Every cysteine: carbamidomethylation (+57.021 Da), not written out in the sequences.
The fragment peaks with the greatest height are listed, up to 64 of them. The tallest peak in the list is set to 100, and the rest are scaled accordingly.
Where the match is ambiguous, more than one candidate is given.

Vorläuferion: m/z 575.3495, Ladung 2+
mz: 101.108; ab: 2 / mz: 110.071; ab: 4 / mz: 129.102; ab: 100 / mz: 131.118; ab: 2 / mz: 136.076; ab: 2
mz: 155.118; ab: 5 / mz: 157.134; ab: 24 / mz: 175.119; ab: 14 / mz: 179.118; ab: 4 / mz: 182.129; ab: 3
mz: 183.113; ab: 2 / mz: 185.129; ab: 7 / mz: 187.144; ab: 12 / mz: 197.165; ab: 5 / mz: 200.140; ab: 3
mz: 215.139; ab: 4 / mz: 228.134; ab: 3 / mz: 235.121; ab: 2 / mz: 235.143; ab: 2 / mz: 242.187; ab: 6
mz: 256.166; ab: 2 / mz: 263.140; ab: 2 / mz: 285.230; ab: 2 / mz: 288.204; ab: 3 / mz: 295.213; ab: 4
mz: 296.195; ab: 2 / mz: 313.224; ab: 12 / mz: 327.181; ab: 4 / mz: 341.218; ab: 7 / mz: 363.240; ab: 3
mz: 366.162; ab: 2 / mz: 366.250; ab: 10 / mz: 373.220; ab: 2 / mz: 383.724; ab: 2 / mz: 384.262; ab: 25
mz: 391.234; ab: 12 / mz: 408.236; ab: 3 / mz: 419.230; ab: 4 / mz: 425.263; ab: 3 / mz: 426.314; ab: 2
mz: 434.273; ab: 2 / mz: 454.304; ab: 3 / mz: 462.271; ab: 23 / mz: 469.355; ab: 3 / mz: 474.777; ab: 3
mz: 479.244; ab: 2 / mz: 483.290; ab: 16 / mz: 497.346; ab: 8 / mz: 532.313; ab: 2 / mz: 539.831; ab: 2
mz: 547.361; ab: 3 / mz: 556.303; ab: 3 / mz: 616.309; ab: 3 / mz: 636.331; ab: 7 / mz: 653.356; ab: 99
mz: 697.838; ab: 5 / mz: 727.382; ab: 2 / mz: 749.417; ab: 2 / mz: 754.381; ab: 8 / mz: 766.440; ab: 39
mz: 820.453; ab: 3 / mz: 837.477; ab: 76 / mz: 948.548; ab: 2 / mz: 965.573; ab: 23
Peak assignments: 101.108 imm K, 110.071 imm H, 157.134 a2, 175.119 y1, 185.129 b2, 200.140 internal KA, 242.187 internal LK, 285.230 a3, 288.204 y2, 295.213 b3-H2O, 296.195 b3-NH3, 313.224 b3, 327.181 y5²⁺, 366.162 internal PMH, 366.250 b4-H2O, 383.724 y6²⁺, 384.262 b4, 408.236 y3-NH3, 425.263 y3, 474.777 y8-NH3²⁺, 479.244 internal LPMH, 483.290 y8²⁺, 497.346 b5, 539.831 y9²⁺, 556.303 y4, 636.331 y5-NH3, 653.356 y5, 749.417 y6-NH3, 766.440 y6, 820.453 y7-NH3, 837.477 y7, 948.548 y8-NH3, 965.573 y8
Likeliest peptide: ALKALPMHIR (99%)
PTMs: none
Formula: C52H92N16O11S
Calculated monoisotopic mass: 1148.6852 Da
Matched intensity: 64%
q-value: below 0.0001
Protein match: Beta-lactoglobulin (LGB, P02754)
Residues: 155-164
Organism: Bos taurus
Observed mass: 1148.684 Da
Residues the ladder does not order: none

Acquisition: organism=Homo sapiens. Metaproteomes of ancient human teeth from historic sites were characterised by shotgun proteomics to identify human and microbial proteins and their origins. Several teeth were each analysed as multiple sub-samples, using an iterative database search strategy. Proteins briefly migrated on SDS-PAGE, excised as a single band, cysteines alkylated, trypsin digested; label-free shotgun LC-MS/MS on an Orbitrap Exploris 480. Conditions of this sample: material: ancient tooth. Digested with trypsin. The mass spectrometer used for acquisition was Orbitrap Exploris 480.